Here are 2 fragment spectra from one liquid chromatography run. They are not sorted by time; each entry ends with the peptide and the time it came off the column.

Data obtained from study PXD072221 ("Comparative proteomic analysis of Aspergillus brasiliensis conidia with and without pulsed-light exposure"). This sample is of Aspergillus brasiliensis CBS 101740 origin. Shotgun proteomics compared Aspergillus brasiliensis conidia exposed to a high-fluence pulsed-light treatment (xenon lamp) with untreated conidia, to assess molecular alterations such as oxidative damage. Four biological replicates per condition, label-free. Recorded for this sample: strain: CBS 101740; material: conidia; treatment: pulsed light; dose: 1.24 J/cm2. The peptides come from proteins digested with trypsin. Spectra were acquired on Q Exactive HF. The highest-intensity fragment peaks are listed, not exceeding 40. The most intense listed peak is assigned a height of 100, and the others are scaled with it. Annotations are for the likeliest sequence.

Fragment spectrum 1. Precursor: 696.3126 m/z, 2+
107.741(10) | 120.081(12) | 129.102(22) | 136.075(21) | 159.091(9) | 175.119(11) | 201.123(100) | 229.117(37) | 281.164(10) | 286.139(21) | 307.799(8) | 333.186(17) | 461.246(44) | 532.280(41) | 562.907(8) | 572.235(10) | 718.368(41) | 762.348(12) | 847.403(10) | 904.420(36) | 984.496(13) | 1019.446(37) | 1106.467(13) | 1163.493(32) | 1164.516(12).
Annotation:
159.091 immonium W
175.119 y1
201.123 a2
229.117 b2
286.139 b3
333.186 y3
461.246 y5
532.280 y6
718.368 y7
847.403 y8
904.420 y9
1019.446 y10
1106.467 y11
1163.493 y12
Possible identities:
  DLGSN[Deamidated]GEWAGATGR 99%
RT (min): 45.8

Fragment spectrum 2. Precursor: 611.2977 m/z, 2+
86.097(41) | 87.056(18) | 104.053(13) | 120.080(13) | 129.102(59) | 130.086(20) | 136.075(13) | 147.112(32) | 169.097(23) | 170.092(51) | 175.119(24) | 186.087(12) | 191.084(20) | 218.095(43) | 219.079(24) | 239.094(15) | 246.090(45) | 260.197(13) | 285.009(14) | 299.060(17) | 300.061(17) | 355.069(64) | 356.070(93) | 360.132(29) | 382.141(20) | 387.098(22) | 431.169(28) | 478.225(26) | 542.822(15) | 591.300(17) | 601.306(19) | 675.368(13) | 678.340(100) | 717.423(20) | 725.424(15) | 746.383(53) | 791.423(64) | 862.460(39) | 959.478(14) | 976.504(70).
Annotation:
86.097 immonium L/I
87.056 a1
104.053 immonium M
175.119 y1
186.087 internal-NA
218.095 a2
246.090 b2
360.132 b3
431.169 b4
478.225 y4
678.340 y6
791.423 y7
862.460 y8
959.478 y9-NH3
976.504 y9
Possible identities:
  NMNAISLSSER 99%
RT (min): 33.6